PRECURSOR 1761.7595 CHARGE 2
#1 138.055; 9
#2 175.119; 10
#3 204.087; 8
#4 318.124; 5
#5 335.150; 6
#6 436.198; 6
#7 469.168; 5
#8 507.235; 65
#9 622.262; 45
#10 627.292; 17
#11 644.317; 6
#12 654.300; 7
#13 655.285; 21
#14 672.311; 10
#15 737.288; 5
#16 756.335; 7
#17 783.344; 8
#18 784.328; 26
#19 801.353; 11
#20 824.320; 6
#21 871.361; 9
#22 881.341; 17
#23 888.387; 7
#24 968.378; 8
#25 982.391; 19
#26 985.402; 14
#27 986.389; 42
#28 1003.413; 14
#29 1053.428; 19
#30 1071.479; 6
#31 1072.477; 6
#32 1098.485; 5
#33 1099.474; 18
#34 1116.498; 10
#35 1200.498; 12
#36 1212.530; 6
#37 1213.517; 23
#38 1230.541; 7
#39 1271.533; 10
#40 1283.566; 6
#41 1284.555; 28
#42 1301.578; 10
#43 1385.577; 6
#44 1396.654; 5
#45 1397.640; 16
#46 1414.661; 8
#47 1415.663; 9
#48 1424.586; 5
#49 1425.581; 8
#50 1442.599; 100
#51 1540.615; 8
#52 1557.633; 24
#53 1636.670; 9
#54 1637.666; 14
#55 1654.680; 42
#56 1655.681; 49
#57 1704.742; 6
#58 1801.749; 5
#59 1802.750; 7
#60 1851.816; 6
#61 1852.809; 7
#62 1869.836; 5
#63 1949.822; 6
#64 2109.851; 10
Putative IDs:
1. QTFTGHESDINAIC[Carbamidomethyl]FFPN[Deamidated]GNAFATGSDDATC[Carbamidomethyl]R (99%)
Mods: carbamidomethylation on C14, deamidation on N18 and carbamidomethylation on C31; Formula: C149H216N42O54S2; Calculated mass: 3521.4888 Da; Mass error: +4.4 ppm; Backbone bonds with an ion: 25 of 31
Fragment annotation: 175.119 y1, 318.124 y2-NH3, 335.150 y2, 436.198 y3, 469.168 internal-HESD, 507.235 y4, 622.262 y5, 644.317 a6, 654.300 b6-H2O, 655.285 b6-NH3, 672.311 b6, 737.288 y6, 783.344 b7-H2O, 784.328 b7-NH3, 801.353 b7, 824.320 y7, 871.361 b8-NH3, 881.341 y8, 888.387 b8, 982.391 y9, 985.402 b9-H2O, 986.389 b9-NH3, 1003.413 b9, 1053.428 y10, 1098.485 b10-H2O, 1099.474 b10-NH3, 1116.498 b10, 1200.498 y11, 1212.530 b11-H2O, 1213.517 b11-NH3, 1230.541 b11, 1271.533 y12, 1283.566 b12-H2O, 1284.555 b12-NH3, 1301.578 b12, 1385.577 y13, 1396.654 b13-H2O, 1397.640 b13-NH3, 1414.661 b13, 1415.663 b13 M+1, 1424.586 y14-H2O, 1425.581 y14-NH3, 1442.599 y14, 1557.633 y15, 1636.670 y16-H2O, 1637.666 y16-NH3, 1654.680 y16, 1655.681 y16 M+1, 1704.742 b15-NH3, 1801.749 y17, 1802.750 y17 M+1, 1851.816 b16-NH3, 1852.809 b16-NH3 M+1

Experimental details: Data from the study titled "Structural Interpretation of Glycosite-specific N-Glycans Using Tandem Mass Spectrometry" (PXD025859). Experimental condition: organism: Mus musculus; material: brain; treatment: untreated; extract: MAX glycopeptide enrichment. Digestion was done with trypsin. Spectra from Orbitrap Fusion Lumos, fragmentation method HCD.